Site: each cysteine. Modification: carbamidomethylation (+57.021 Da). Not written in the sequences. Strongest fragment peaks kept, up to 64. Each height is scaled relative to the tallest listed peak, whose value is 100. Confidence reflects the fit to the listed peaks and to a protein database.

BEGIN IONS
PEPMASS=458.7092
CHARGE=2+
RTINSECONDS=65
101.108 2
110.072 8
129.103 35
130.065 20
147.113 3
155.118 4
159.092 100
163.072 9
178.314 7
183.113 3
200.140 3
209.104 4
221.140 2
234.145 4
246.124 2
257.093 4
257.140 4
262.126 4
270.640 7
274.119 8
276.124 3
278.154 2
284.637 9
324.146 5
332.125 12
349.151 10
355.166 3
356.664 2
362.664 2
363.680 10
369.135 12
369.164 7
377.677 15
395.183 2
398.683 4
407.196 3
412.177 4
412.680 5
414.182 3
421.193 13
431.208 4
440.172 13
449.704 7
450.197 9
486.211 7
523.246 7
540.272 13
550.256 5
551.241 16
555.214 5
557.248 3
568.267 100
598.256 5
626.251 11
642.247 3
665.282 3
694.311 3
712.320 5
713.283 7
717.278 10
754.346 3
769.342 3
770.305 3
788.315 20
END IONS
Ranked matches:
- KACAHWSG (99%)
Mods: only the fixed ones
Molecular formula: C39H57N13O11S
Calculated mass: 915.4021 Da
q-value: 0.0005
Taxon: Homo sapiens
Neutral mass: 915.404 Da
Termini: one end was not made by the enzyme
Order not shown by the fragments: none
Annotation:
a1	101.108
imm H	110.072
imm W	159.092
y2	163.072
b2-NH3	183.113
b2	200.140
internal-AH	209.104
internal-WS-CO	246.124
internal-WS	274.119
b5-NH3^2	276.124
b5^2	284.637
internal-HW	324.146
y3	349.151
internal-CAH	369.135
b6-NH3^2	369.164
b6^2	377.677
internal-AHW	395.183
b7-NH3^2	412.680
b4-NH3	414.182
b7^2	421.193
b4	431.208
internal-ACAH	440.172
precursor-H2O^2	449.704
precursor-NH3^2	450.197
y4	486.211
a5	540.272
b5-H2O	550.256
b5-NH3	551.241
internal-CAHW	555.214
y5	557.248
b5	568.267
y6	717.278
b6	754.346
y7-H2O	770.305
y7	788.315

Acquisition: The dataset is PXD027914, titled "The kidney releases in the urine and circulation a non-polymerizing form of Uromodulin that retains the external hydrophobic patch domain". Sampled organism(s): Homo sapiens. Conditions of this sample: method: Orbitrap Fusion Lumos, trypsin digest, EThcD. Proteins were subjected to digestion with trypsin. Spectra were acquired by HCD fragmentation.